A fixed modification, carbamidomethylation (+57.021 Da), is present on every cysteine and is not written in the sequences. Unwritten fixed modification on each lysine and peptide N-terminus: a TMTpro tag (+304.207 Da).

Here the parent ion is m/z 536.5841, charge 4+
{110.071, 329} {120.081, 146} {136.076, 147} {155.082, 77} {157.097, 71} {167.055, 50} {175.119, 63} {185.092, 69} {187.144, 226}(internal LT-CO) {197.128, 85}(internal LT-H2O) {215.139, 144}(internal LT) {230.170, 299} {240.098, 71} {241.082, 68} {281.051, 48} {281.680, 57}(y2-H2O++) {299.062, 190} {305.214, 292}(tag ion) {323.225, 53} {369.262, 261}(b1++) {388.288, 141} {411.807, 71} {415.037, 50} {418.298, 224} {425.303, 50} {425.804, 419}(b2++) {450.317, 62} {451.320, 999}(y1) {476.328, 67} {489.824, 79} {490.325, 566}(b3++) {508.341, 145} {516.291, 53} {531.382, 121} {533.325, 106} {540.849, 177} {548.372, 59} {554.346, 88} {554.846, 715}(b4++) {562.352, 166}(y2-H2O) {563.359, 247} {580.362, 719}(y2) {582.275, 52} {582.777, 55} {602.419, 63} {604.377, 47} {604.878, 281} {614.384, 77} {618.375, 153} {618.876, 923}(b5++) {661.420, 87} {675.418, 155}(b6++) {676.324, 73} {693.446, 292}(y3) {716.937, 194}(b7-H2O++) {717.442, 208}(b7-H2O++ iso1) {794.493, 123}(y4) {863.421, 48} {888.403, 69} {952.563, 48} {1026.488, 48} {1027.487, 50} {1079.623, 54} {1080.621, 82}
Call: KIEEQLTLEK
Probability correct: 99%
Intensity explained: 58%
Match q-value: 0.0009
Protein match: Leukocyte elastase inhibitor (SERPINB1, P30740)
Position in protein: 245-254
Precursor neutral mass: 2142.307 Da
Residues whose order the peaks leave open: none

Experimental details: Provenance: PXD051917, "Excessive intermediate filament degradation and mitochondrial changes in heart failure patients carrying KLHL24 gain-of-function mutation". The sample material stems from Homo sapiens. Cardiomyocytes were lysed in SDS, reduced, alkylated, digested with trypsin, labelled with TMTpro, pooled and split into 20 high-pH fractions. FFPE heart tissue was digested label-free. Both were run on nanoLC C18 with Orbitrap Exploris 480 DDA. Proteins were cut into peptides with trypsin. The instrument in this experiment was Orbitrap Exploris 480; ions were fragmented by HCD.